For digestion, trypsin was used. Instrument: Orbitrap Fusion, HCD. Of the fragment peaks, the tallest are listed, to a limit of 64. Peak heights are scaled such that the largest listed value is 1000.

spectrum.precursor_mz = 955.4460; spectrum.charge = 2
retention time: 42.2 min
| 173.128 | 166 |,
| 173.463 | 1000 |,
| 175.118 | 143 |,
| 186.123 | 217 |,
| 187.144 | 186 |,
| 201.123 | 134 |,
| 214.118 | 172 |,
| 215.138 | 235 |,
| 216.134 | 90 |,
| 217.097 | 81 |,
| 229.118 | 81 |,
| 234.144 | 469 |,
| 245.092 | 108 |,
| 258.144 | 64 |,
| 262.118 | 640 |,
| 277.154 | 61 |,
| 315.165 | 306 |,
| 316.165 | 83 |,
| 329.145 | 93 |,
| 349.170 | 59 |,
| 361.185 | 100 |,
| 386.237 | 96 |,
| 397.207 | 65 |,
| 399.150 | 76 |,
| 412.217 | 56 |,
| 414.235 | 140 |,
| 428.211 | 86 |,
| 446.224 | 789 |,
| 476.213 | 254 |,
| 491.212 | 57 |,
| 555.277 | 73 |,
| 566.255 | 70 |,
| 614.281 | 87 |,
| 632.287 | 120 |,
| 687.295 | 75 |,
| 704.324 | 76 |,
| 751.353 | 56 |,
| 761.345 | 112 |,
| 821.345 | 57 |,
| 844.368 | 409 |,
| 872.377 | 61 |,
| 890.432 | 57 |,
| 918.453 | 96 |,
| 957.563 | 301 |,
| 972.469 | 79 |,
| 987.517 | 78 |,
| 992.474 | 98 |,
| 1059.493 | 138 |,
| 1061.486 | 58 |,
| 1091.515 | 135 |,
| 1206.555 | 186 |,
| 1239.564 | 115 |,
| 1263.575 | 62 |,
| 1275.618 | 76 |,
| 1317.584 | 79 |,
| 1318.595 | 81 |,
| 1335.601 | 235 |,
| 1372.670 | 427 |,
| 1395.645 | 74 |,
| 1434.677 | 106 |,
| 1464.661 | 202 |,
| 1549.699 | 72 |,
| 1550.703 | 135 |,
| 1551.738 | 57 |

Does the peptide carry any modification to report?
Modifications to report: none.

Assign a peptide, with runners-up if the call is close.
FNVDVEFSKPDADPDSK
Match probability: 0.99

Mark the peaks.
186.123 int NV-CO, 201.123 int VE-CO, 214.118 int NV, 216.134 y2-H2O, 229.118 int VE, 234.144 y2, 245.092 b2-NH3, 262.118 b2, 329.145 int NVD, 349.170 y3, 361.185 b3, 399.150 int PDAD, 412.217 int KPDA, 428.211 y4-H2O, 446.224 y4, 476.213 b4, 491.212 int DVEF, 614.281 y6-H2O, 632.287 y6, 687.295 b6-NH3, 704.324 b6, 844.368 y8, 972.469 y9, 1059.493 y10, 1206.555 y11, 1317.584 y12-H2O, 1318.595 y12-H2O 13C, 1335.601 y12, 1434.677 y13, 1464.661 b13, 1549.699 y14

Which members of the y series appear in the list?
y2, y3, y4, y6, y8, y9, y10, y11, y12, y13 and y14.

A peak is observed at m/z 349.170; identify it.
The ion y3 accounts for m/z 349.170: the last 3 residues (DSK), charge 1+.

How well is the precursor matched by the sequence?
Calc. m/z 955.4443, error +1.7 ppm.

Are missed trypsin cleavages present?
Count: 0.